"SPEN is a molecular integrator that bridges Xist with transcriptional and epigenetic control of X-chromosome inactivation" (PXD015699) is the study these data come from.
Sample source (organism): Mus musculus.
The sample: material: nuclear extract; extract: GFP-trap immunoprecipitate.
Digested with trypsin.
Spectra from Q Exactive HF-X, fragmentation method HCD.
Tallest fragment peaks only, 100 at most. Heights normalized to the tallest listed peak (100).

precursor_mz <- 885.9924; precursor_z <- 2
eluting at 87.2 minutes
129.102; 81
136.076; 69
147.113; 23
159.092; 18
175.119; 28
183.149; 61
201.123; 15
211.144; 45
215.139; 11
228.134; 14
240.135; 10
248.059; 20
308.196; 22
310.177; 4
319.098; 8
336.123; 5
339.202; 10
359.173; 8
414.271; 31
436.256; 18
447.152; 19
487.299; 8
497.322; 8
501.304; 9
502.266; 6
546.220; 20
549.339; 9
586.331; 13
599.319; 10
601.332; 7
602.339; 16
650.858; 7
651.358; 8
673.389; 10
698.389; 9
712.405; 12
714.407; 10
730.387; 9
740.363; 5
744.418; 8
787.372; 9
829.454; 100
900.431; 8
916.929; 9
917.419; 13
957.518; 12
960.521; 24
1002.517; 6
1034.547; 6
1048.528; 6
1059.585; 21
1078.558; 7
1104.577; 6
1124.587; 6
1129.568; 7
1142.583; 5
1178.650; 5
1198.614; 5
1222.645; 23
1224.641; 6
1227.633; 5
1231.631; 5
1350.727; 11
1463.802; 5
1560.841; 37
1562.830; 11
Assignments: {"y1-H2O": 129.102, "Imm-Y": 136.076, "y1": 147.113, "a2": 183.149, "b2": 211.144, "b3": 308.196, "internal PLQ": 339.202, "internal LCAA": 359.173, "y4": 414.271, "internal PPLQ": 436.256, "y5": 501.304, "internal PLQY": 502.266, "b5": 549.339, "internal PPLQY": 599.319, "internal PLQYV": 601.332, "y7": 673.389, "internal PPLQYV": 698.389, "b6": 712.405, "y8": 744.418, "y16^2": 829.454, "y10": 960.521, "y11": 1059.585, "y12": 1222.645, "y14": 1463.802, "y15": 1560.841}
Call: LPPLQYVLCAATSPAVK (confidence 99%)
Formula: C82H135N19O22S | Theoretical neutral mass: 1769.9750 Da | Mass error: -2.7 ppm | Cleavages seen: 11 of 16 | Protein match: Transcription factor CP2-like protein 1 (Tfcp2l1, Q3UNW5) | Neutral mass: 1769.970 Da | Order not fixed by the main ion series: L4-Q5, L8-C9, A11-T12, P14-V16